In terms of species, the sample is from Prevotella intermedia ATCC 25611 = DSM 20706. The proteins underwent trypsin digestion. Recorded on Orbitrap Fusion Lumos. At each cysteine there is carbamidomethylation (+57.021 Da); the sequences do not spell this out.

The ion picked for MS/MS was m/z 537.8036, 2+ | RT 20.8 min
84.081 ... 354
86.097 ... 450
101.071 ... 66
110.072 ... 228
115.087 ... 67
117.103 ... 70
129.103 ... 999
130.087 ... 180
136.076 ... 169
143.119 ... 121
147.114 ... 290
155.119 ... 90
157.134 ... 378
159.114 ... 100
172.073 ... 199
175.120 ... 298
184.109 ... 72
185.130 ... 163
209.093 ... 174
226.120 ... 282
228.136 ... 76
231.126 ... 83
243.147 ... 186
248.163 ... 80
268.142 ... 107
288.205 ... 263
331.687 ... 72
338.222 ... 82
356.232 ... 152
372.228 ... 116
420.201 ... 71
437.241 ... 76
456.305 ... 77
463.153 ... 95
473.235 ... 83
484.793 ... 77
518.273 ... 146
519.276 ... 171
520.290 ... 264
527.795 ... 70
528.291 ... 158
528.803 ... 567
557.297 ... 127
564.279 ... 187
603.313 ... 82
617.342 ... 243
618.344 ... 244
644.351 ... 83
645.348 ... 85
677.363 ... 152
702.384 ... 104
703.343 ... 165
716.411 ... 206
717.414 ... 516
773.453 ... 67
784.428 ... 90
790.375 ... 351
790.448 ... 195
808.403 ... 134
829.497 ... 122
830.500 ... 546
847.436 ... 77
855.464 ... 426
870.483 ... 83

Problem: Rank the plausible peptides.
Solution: QRLLSSNTR
Est. probability: 0.99
Could also be: none close

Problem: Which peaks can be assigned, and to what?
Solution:
528.803  parent-18^2
86.097  imm(L/I)
175.120  y(1)
790.448  y(7)
564.279  y(5)
677.363  y(6)
268.142  b(2)-17
101.071  a(1)

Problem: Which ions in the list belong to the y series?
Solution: y1, y5, y6 and y7.